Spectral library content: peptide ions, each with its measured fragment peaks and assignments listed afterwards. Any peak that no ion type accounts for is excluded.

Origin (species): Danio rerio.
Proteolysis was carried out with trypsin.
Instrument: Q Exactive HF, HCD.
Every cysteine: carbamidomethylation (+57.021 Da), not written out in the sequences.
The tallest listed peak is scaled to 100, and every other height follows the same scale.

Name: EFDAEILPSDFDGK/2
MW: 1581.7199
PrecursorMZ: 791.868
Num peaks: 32
159.077 2 internal-DA-28
187.072 4 internal-DA
201.087 7 internal-AE
204.134 4 y2
243.133 3 internal-EI
249.123 13 a2
259.109 10 b2-18
277.118 4 b2
314.173 4 internal-AEI
316.115 8 internal-DAE
319.163 6 y3
374.135 21 b3-18
392.145 6 b3
429.200 6 internal-DAEI
445.169 16 b4-18
463.182 7 b4
466.230 5 y4
574.214 17 b5-18
581.257 4 y5
592.226 15 b5
668.290 5 y6
677.315 5 a6
687.294 6 b6-18
705.312 11 b6
747.331 7 y7-18
765.341 100 y7
860.417 5 y8-18
878.426 45 y8
991.513 25 y9
1120.557 13 y10
1191.592 7 y11
1306.616 10 y12
How sure: 99%